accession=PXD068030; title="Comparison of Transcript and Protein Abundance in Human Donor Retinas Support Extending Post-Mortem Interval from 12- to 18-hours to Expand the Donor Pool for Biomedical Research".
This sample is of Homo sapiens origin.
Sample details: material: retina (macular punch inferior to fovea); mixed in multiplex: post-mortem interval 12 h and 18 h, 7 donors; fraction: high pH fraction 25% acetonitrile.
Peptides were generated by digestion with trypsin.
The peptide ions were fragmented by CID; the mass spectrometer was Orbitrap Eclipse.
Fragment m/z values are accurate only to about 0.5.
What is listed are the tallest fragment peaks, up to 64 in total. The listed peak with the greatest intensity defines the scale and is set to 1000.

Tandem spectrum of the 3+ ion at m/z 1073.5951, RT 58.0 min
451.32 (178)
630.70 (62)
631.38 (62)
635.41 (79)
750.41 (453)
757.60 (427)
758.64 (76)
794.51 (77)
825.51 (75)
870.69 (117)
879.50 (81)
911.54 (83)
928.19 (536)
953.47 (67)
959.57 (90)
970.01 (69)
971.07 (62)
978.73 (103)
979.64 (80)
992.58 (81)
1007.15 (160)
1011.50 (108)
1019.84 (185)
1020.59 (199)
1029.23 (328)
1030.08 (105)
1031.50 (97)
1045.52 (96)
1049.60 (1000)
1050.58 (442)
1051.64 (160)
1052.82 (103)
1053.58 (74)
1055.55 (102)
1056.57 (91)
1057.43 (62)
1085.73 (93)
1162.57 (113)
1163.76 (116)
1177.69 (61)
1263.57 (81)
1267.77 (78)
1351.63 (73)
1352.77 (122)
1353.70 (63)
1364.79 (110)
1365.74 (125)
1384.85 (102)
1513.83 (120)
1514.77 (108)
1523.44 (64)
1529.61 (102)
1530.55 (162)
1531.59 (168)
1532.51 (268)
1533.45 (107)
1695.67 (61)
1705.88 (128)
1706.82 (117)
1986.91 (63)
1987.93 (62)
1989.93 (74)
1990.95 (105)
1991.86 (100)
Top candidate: (+304.21)-SFASQQQK(+304.21)PEDTTIPSTELAK(+304.21) (confidence 0.99)
Mods: a TMTpro tag on the N-terminus, a TMTpro tag on K8 and a TMTpro tag on K21
Formula: C123[13C]21H235N29[15N]6O46
Share of listed intensity explained: 53%
Backbone bonds with an ion: 10 of 20
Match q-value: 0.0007
Protein: 26S proteasome non-ATPase regulatory subunit 8 (PSMD8, P48556)
Observed mass: 3217.763 Da
Specificity: one end was not made by the enzyme
Stretches of unproven order: S1-Q5, Q7-K8, P9-D11, P15-S16, T17-E18, L19-A20
Ions assigned: y1 at 451.32; y3 at 635.41; y15-H2O(3+) or y15-NH3(3+) at 750.41; b8(2+) at 757.60; b5 at 825.51; b10(2+) or y18(3+) at 870.69; b11(2+) at 928.19; b6 at 953.47; b12(2+) at 978.73; b13(2+) at 1029.23; y7-H2O at 1031.50; y7 at 1049.60; y7 M+1 at 1050.58; b14(2+) at 1085.73; y8 at 1162.57; b16(2+) at 1177.69; y10 at 1364.79; b20(2+) at 1384.85; b8 at 1513.83; b8 M+1 at 1514.77; y13 at 1705.88; y13 M+1 at 1706.82